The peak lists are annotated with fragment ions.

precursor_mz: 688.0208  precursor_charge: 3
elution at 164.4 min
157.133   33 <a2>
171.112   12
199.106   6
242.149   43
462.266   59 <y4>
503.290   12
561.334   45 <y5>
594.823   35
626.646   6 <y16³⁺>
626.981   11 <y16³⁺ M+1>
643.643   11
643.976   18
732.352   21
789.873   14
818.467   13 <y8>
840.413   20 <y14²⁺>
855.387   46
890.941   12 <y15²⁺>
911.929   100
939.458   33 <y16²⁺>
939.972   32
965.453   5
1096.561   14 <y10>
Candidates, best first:
- ALPTYEYKDYGSLVSLSR (0.90)
PTMs: none; Formula: C94H144N22O30; Calculated mass: 2061.0419 Da; Mass error: -0.6 ppm; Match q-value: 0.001; From protein: NADH dehydrogenase (ndh, Q88Q70); Species: Pseudomonas putida; Order taken from the database: A1-L2, Y5-K8, D9-Y10, G11-L13, S15-R18

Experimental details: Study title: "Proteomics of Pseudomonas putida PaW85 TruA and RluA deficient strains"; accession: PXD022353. Sample species: Pseudomonas putida KT2440. Recorded for this sample: strain: PaW85 (KT2440 isogenic); material: whole cells; genotype: truA deletion; medium: M9 glucose + casamino acids; time: mid-log phase. Proteolysis: trypsin. The instrument used was LTQ Orbitrap XL.